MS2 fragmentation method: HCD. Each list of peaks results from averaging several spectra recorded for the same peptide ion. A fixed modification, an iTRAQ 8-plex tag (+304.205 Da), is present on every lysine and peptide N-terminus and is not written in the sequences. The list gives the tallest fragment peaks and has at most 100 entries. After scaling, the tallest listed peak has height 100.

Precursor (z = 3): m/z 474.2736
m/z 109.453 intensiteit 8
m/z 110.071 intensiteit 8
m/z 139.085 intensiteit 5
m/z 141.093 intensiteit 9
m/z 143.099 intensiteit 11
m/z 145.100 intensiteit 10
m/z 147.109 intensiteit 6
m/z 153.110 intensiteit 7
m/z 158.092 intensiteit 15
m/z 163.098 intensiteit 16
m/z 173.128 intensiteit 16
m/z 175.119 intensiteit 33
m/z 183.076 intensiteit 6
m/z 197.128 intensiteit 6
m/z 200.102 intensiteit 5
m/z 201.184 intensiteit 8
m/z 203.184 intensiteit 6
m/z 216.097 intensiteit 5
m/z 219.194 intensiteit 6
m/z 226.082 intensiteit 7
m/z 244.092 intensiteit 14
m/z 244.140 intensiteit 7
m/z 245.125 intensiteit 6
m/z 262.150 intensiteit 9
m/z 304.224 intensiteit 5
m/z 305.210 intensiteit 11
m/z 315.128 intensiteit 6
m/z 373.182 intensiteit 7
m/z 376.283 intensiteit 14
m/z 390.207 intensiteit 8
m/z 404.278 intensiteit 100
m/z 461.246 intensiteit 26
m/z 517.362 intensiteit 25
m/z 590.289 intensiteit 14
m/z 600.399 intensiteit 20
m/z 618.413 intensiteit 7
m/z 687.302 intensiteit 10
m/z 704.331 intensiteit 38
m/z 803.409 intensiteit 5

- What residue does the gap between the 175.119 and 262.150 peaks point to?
  Observed 87.031, residue mass 87.032, matched to serine (S).

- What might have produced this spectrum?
  #1 VITVNEAQSR, 99%

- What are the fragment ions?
  b1 (404.278); y6 (704.331); y1 (175.119); y4 (461.246); b2 (517.362); b3-H2O (600.399); y1-NH3 (158.092); a1 (376.283); y5 (590.289); internal NE (244.092); tag ion (305.210); y6-NH3 (687.302); y2 (262.150); y3 (390.207); y3-NH3 (373.182); y2-H2O (244.140); b3 (618.413); internal NE-H2O (226.082); y2-NH3 (245.125); internal NEA (315.128); y7 (803.409); internal QS (216.097); internal AQ (200.102)